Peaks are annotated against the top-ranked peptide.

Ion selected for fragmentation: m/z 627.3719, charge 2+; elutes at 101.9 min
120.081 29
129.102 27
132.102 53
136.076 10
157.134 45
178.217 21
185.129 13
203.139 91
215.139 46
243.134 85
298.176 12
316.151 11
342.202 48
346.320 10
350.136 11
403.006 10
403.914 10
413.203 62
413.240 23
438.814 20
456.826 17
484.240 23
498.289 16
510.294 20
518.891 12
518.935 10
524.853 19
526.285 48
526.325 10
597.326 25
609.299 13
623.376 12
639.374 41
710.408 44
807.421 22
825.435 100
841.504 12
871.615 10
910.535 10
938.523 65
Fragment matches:
y1 +I 132.102
y2 +A 203.139
y8 841.504
b2 +LE 243.134
b3 +V 342.202
b4 +A 413.240
b5 +P 510.294
b6 +I 623.376
b7 +S 710.408
b8 +D 825.435
b9 +I 938.523
y2-18 185.129
y5-18 526.325
b8-18 807.421
a2 215.139
internal PIS 298.176
internal ISD 316.151
internal PISD 413.203
internal PISDI 526.285
internal PISDII 639.374
Rank 1: LEVAPISDIIAI
ID confidence: high
Molecular formula: C58H100N12O18
Intensity explained: 70%
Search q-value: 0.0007
Protein: Electron transfer flavoprotein subunit alpha, mitochondrial (ETFA, P13804)
Residues: 127-138
Neutral mass: 1252.729 Da

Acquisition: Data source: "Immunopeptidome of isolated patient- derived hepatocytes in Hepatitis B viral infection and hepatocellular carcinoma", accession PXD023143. Sample organism: Homo sapiens. Sample conditions: extract: HLA-I bound peptides (immunoprecipitation). Note that the peptides were measured with no protease digestion. Data were collected with HCD fragmentation on Orbitrap Fusion Lumos.